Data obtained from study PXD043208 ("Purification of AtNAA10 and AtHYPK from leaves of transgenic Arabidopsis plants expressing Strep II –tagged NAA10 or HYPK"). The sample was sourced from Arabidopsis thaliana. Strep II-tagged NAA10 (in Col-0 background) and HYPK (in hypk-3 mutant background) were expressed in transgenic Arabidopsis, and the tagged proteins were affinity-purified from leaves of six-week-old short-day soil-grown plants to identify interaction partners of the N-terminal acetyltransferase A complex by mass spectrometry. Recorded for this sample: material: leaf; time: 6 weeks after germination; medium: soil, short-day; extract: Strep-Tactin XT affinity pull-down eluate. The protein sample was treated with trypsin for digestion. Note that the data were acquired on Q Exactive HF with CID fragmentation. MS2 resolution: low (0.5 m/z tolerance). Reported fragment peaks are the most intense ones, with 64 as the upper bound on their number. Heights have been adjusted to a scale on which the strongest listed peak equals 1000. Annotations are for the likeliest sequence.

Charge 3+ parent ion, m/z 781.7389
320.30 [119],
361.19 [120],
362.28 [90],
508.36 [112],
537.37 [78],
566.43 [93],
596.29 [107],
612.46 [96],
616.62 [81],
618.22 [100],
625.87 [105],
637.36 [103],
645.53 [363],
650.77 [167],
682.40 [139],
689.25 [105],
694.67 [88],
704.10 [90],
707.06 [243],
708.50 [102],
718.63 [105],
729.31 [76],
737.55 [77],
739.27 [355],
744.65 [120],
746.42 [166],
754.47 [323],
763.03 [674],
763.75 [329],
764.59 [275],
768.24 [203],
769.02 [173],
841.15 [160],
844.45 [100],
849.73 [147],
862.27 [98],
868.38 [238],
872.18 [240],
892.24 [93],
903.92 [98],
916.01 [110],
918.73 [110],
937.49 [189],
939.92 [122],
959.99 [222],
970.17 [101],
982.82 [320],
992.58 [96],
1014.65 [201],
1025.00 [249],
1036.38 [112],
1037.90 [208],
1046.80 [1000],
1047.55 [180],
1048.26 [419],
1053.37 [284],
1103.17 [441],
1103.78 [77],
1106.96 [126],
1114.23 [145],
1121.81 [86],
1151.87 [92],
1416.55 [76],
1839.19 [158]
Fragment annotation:
361.19  y3 +GER
508.36  y4 +F
744.65  y6 +VH
1014.65  y9 +GNV
844.45  y15^2
1046.80  y18^2 +EFQ
1103.17  y19^2 +I
754.47  b6
849.73  b15^2
729.31  y13-H2O^2
637.36  b5-H2O
737.55  b6-NH3
645.53  y5 or y11^2
Best candidate: HIEFQVLADKFGNVVHFGER at M+1
Probability: 85%
Modifications: none; Formula: C108H160N30O29; Intensity explained: 27%; Bonds covered: 9 of 19